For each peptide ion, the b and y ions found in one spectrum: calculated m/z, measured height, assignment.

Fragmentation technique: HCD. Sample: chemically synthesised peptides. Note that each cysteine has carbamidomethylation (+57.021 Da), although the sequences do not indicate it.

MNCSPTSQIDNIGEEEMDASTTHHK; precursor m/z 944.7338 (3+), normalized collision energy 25
• 1698.739 → 4 y(15)+
• 1471.612 → 5 y(13)+
• 1361.582 → 5 b(12)+
• 1351.077 → 7 y(24)++
• 1294.055 → 17 y(23)++
• 1285.548 → 10 y(11)+
• 1275.015 → 3 b(23)++
• 1214.040 → 40 y(22)++
• 1170.524 → 100 y(21)++
• 1121.998 → 6 y(20)++
• 1071.474 → 11 y(19)++
• 1027.958 → 8 y(18)++
• 1027.463 → 6 y(9)+
• 1019.428 → 7 b(9)+
• 963.929 → 14 y(17)++
• 907.386 → 12 y(16)++
• 906.344 → 4 b(8)+
• 896.422 → 4 y(8)+
• 849.873 → 5 y(15)++
• 792.852 → 3 y(14)++
• 736.310 → 10 y(13)++
• 710.358 → 6 y(6)+
• 493.153 → 20 b(4)+
• 421.231 → 3 y(3)+
• 406.121 → 22 b(3)+
• 284.172 → 4 y(2)+
• 246.091 → 23 b(2)+
• 147.113 → 5 y(1)+

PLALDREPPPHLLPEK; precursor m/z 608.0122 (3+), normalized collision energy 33
• 862.988 → 40 y(15)++
• 833.488 → 18 y(7)+
• 806.446 → 69 y(14)++
• 795.436 → 33 b(7)+
• 725.414 → 20 b(13)++
• 668.872 → 28 b(12)++
• 612.330 → 65 b(11)++
• 543.801 → 15 b(10)++
• 514.300 → 21 y(9)++
• 510.292 → 6 b(5)+
• 495.274 → 45 b(9)++
• 486.292 → 22 y(4)+
• 465.774 → 5 y(8)++
• 446.748 → 34 b(8)++
• 398.222 → 14 b(7)++
• 373.208 → 100 y(3)+
• 282.181 → 25 b(3)+
• 276.155 → 13 y(2)+
• 211.144 → 63 b(2)+
• 187.108 → 15 y(3)++
• 147.113 → 86 y(1)+

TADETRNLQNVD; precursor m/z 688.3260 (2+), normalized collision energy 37
• 1274.597 → 2 y(11)+
• 1203.560 → 32 y(10)+
• 1143.539 → 75 b(10)+
• 1088.533 → 11 y(9)+
• 1029.496 → 84 b(9)+
• 959.490 → 18 y(8)+
• 901.437 → 56 b(8)+
• 858.443 → 18 y(7)+
• 788.353 → 48 b(7)+
• 674.310 → 20 b(6)+
• 621.807 → 3 b(11)++
• 572.273 → 8 b(10)++
• 518.209 → 2 b(5)+
• 515.252 → 11 b(9)++
• 475.215 → 2 y(4)+
• 451.222 → 14 b(8)++
• 417.162 → 5 b(4)+
• 394.680 → 8 b(7)++
• 347.156 → 5 y(3)+
• 288.119 → 39 b(3)+
• 233.113 → 31 y(2)+
• 173.092 → 100 b(2)+
• 134.045 → 5 y(1)+

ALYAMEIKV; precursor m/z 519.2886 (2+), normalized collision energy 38
• 853.449 → 22 y(7)+
• 690.385 → 30 y(6)+
• 619.348 → 22 y(5)+
• 488.308 → 10 y(4)+
• 419.229 → 4 b(4)+
• 359.265 → 27 y(3)+
• 348.192 → 21 b(3)+
• 246.181 → 100 y(2)+
• 185.128 → 51 b(2)+
• 118.086 → 8 y(1)+

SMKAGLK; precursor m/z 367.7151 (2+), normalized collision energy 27
• 647.391 → 13 y(6)+
• 588.317 → 9 b(6)+
• 516.350 → 100 y(5)+
• 475.233 → 7 b(5)+
• 388.255 → 51 y(4)+
• 324.199 → 14 y(6)++
• 258.679 → 7 y(5)++
• 219.080 → 12 b(2)+
• 147.113 → 41 y(1)+

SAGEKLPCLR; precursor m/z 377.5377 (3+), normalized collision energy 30
• 786.465 → 8 y(6)+
• 658.370 → 28 y(5)+
• 586.320 → 1 b(6)+
• 545.286 → 100 y(4)+
• 522.287 → 3 y(9)++
• 486.768 → 6 y(8)++
• 458.258 → 1 y(7)++
• 448.234 → 6 y(3)+
• 393.736 → 5 y(6)++
• 345.140 → 1 b(4)+
• 288.203 → 3 y(2)+
• 273.147 → 5 y(4)++
• 216.098 → 1 b(3)+
• 175.119 → 7 y(1)+
• 159.076 → 18 b(2)+

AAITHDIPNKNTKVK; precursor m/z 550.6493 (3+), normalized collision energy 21
• 933.479 → 4 b(9)+
• 789.952 → 4 y(14)++
• 754.433 → 56 y(13)++
• 752.418 → 19 b(14)++
• 722.383 → 22 b(7)+
• 702.883 → 7 b(13)++
• 697.891 → 100 y(12)++
• 647.367 → 41 y(11)++
• 609.299 → 43 b(6)+
• 589.367 → 14 y(5)+
• 578.838 → 14 y(10)++
• 531.291 → 6 b(10)++
• 521.324 → 89 y(9)++
• 494.272 → 4 b(5)+
• 475.324 → 3 y(4)+
• 464.782 → 24 y(8)++
• 359.235 → 3 y(6)++
• 357.213 → 10 b(4)+
• 256.166 → 12 b(3)+
• 246.181 → 5 y(2)+
• 147.113 → 7 y(1)+
• 143.081 → 10 b(2)+

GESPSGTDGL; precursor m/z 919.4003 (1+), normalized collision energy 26
• 788.306 → 7 b(9)+
• 733.336 → 46 y(8)+
• 731.284 → 12 b(8)+
• 646.304 → 100 y(7)+
• 616.257 → 18 b(7)+
• 549.251 → 3 y(6)+
• 515.210 → 7 b(6)+
• 462.219 → 7 y(5)+
• 458.188 → 22 b(5)+
• 405.198 → 2 y(4)+
• 371.156 → 2 b(4)+
• 304.150 → 2 y(3)+
• 274.103 → 3 b(3)+
• 189.123 → 1 y(2)+